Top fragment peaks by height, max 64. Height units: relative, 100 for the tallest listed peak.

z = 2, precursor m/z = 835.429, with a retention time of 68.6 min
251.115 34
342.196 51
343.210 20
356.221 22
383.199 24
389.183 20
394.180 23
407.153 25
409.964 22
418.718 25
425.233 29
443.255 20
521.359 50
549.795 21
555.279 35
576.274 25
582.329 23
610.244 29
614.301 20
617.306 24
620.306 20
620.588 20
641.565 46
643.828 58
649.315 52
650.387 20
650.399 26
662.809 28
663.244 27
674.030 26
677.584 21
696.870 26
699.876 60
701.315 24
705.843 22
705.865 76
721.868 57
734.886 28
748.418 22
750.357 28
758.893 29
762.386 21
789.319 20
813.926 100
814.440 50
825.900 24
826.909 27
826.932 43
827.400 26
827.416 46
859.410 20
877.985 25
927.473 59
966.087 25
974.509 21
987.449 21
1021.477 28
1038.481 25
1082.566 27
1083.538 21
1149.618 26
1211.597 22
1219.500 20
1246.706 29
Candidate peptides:
1. LDLTEK[Carbamyl]DYEILFK - very weak
Peak annotations: 927.473 = y7, 549.795 = y8^2+, 342.196 = b3, 443.255 = b4, 1021.477 = b8, 762.386 = b12^2+, 425.233 = b4-H2O, 826.932 = prec-NH3^2+

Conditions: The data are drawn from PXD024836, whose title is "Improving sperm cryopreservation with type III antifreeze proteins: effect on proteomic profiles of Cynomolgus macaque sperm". Sample details: organism: Macaca fascicularis; material: sperm. Digestion protease: trypsin. The mass spectrometer used for acquisition was timsTOF Pro.